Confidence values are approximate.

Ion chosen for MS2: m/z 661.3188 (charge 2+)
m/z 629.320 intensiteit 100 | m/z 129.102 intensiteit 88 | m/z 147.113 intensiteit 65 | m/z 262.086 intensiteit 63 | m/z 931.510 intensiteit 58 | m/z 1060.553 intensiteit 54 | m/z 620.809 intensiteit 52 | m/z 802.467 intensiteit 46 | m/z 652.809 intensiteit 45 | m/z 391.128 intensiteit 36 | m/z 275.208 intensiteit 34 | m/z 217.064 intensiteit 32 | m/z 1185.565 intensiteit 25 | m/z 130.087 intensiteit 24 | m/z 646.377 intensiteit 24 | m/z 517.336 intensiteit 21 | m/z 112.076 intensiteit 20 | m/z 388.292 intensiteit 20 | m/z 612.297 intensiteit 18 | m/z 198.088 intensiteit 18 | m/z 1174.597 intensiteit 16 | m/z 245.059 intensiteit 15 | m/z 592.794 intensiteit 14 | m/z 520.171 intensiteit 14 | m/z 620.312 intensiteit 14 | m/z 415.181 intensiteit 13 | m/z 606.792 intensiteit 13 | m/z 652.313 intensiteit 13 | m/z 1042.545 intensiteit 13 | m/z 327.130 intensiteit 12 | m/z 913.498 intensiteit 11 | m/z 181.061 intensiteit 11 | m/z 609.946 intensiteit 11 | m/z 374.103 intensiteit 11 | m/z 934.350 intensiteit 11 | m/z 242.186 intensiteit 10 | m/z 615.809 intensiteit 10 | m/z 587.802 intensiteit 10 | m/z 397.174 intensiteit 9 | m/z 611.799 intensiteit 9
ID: M[Oxidation]NEEK[Formyl]EELKK
Reliability: 90%
Formula: C54H92N14O22S
Monoisotopic mass: 1320.6231 Da
Mass error: -0.1 ppm
Bond coverage: 9 of 9
Protein match: TNFAIP3-interacting protein 1 (TNIP1, Q15025)
Explained peaks: 129.102 (y1-H2O); 130.087 (y1-NH3); 147.113 (y1); 198.088 (b2-CH4SO); 242.186 (int. LK); 245.059 (b2-NH3); 262.086 (b2); 275.208 (y2); 327.130 (b3-CH4SO); 374.103 (b3-NH3); 388.292 (y3); 391.128 (b3); 397.174 (int. EEK[Formyl]-H2O); 415.181 (int. EEK[Formyl]); 517.336 (y4); 520.171 (b4); 587.802 (y9²⁺); 629.320 (precursor-CH4SO²⁺); 646.377 (y5); 652.313 (precursor-H2O²⁺); 652.809 (precursor-NH3²⁺); 802.467 (y6); 913.498 (y7-H2O); 931.510 (y7); 934.350 (b7); 1042.545 (y8-H2O); 1060.553 (y8); 1174.597 (y9)

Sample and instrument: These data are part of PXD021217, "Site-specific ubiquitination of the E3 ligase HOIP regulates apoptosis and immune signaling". Sample organism: Homo sapiens. Sample details: strain: HEK293T; material: cells; extract: GST-linear TUBE pulldown, in-gel tryptic digest. The peptides result from digestion with trypsin. Fragmentation was carried out by HCD, with Q Exactive as the instrument.